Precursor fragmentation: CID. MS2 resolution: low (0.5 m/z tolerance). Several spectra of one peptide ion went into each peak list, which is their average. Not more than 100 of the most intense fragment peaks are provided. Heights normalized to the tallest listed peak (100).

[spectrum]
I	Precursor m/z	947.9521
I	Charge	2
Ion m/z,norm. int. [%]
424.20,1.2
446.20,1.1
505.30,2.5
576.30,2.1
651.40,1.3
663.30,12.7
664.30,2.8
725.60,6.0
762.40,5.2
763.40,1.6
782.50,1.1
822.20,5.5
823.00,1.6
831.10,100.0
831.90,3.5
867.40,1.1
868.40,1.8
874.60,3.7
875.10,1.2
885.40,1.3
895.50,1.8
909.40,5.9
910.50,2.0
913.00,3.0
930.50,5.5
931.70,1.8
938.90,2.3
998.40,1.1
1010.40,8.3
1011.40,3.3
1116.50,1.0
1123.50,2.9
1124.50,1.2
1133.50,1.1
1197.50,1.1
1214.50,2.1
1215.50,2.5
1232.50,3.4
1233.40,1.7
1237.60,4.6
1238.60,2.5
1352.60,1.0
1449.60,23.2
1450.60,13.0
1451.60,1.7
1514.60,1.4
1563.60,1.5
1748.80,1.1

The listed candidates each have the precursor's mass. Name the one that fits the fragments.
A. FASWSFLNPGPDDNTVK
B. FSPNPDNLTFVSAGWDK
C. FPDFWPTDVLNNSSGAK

(B)
Matched fragment ions of the b and y series: 3 for A, 20 for B and 2 for C.

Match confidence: secure, 99%
Marked peaks: y4 at 505.30 | y5 at 576.30 | y6 at 663.30 | y7 at 762.40 | y8 at 909.40 | y9 at 1010.40 | y10 at 1123.50 | y11 at 1237.60 | y13 at 1449.60 | y13^2+ at 725.60 | y15^2+ at 831.10 | y16^2+ at 874.60 | b8 at 885.40 | b10 at 1133.50 | b11 at 1232.50 | b16 at 1748.80 | b11-H2O at 1214.50 | b11-NH3 at 1215.50 | prec-H2O^2+ at 938.90 | y6 isotope at 664.30 | y7 isotope at 763.40 | y8 isotope at 910.50 | y9 isotope at 1011.40 | y10 isotope at 1124.50 | b11 isotope at 1233.40 | y11 isotope at 1238.60 | y13 isotope at 1450.60